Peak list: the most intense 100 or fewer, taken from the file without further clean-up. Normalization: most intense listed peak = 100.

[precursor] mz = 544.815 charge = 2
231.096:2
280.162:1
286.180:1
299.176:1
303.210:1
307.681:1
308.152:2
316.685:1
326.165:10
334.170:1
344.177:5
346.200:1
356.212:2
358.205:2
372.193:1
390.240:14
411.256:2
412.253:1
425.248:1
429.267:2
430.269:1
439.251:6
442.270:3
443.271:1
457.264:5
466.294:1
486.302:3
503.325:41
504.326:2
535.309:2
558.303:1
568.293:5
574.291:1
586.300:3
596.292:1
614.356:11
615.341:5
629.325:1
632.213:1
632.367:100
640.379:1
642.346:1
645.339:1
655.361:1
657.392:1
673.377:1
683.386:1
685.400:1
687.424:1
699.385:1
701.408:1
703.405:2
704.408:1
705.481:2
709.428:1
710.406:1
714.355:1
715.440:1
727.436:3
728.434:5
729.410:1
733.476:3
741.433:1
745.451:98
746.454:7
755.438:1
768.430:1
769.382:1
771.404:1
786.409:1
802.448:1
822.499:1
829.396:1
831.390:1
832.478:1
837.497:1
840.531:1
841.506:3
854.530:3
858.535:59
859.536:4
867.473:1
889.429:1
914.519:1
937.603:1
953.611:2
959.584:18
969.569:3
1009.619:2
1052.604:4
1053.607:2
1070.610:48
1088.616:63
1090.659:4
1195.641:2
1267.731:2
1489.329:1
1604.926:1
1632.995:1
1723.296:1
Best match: ETLLEISKR (high, 99%)
PTMs: none
Chemical formula: C47H85N13O16
Monoisotopic mass: 1087.6237 Da
Share of listed intensity explained: 78%
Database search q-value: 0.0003
Organism: Homo sapiens
Measured neutral mass: 1087.615 Da
Residues whose order the peaks leave open: none
Labelled peaks: 303.210 = y2, 390.240 = y3, 503.325 = y4, 632.367 = y5, 316.685 = y5++, 745.451 = y6, 858.535 = y7, 959.584 = y8, 231.096 = b2, 344.177 = b3, 457.264 = b4, 586.300 = b5, 699.385 = b6, 786.409 = b7, 914.519 = b8, 286.180 = y2-NH3, 486.302 = y4-NH3, 614.356 = y5-H2O, 615.341 = y5-NH3, 307.681 = y5-H2O++, 727.436 = y6-H2O, 728.434 = y6-NH3, 840.531 = y7-H2O, 841.506 = y7-NH3, 326.165 = b3-H2O, 439.251 = b4-H2O, 568.293 = b5-H2O, 429.267 = a4, 558.303 = a5, 1088.616 = precursor, 356.212 = int(LLE), 430.269 = a4 isotope, 504.326 = y4 isotope, 746.454 = y6 isotope, 859.536 = y7 isotope

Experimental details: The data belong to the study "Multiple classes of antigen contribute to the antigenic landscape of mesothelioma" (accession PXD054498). The biological source of the sample is Homo sapiens. Sample conditions: material: pleural effusion cells; clinical group: epithelioid malignant pleural mesothelioma; extract: HLA class I peptides (W6/32 immunoprecipitation). The samples were not digested with a protease. Measurements were performed with Bruker Daltonics timsTOF series as the instrument.